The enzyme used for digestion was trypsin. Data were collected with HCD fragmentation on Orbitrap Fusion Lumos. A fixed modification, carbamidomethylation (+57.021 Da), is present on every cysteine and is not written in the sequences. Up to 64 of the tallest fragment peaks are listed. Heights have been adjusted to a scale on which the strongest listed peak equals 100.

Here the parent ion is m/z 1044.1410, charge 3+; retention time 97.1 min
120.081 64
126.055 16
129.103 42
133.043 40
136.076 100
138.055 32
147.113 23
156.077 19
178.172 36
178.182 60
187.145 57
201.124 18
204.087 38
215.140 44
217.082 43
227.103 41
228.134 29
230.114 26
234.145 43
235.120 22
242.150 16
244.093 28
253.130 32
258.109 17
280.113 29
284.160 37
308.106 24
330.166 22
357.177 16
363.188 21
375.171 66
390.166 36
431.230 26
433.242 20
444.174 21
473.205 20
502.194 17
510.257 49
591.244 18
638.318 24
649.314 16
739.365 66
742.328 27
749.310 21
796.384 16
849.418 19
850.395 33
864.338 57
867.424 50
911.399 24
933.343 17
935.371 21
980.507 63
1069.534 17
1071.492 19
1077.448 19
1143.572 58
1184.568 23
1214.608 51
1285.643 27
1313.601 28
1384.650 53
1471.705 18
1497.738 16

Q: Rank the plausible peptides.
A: TICFPEYPGSNTYEDAAAYIQTQFESK
Chance of being right: 99%

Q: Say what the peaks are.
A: 120.081 [immonium F], 129.103 [y1-H2O], 133.043 [immonium C(cam)], 136.076 [immonium Y], 147.113 [y1], 187.145 [a2], 215.140 [b2], 217.082 [internal ES], 227.103 [internal PE], 230.114 [internal QT], 234.145 [y2], 242.150 [internal IQ], 258.109 [internal DAA], 280.113 [internal CF-CO], 308.106 [internal CF], 363.188 [y3], 375.171 [b3], 390.166 [internal PEY], 510.257 [y4], 638.318 [y5], 739.365 [y6], 849.418 [y7-H2O], 850.395 [y7-NH3], 867.424 [y7], 911.399 [b7], 980.507 [y8], 1143.572 [y9], 1214.608 [y10], 1285.643 [y11], 1471.705 [y13]

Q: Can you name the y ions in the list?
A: y1, y2, y3, y4, y5, y6, y7, y8, y9, y10, y11 and y13.

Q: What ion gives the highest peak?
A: mz=136.076; ion=immonium Y; description=the immonium ion of tyrosine

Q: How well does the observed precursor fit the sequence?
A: The m/z calculates to 1044.1377, so the error is +3.1 ppm.